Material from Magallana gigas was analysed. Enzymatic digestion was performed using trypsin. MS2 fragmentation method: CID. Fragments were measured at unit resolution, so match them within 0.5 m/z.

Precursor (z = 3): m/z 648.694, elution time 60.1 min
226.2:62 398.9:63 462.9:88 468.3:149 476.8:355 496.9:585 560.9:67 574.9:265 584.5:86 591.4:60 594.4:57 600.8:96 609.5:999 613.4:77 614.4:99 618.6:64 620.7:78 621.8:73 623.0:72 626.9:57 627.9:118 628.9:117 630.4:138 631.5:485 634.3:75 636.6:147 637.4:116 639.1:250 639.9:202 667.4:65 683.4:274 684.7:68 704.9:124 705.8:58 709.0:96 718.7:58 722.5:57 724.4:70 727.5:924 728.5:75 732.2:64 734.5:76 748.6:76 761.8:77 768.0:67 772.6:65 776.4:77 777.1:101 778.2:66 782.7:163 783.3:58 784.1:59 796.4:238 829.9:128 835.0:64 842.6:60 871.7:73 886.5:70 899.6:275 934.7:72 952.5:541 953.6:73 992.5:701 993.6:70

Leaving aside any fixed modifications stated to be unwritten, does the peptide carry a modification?
No reportable modification.

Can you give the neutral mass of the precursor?
It is 1943.060 Da, since (m/z − 1.00728) × 3 gives that value.

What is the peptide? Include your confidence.
IRTENIPQPVLFNFQK - confident

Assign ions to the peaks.
476.8 [b8++], 496.9 [y8++], 560.9 [y9++], 574.9 [b10++], 609.5 [y10++], 614.4 [b5+], 631.5 [b11++], 683.4 [y5+], 704.9 [b12++], 727.5 [b6+], 728.5 [b6+ M+1], 796.4 [y6+], 899.6 [b15++], 952.5 [b8+], 953.6 [b8+ M+1], 992.5 [y8+], 993.6 [y8+ M+1]

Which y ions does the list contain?
y5, y6, y8, y9 and y10.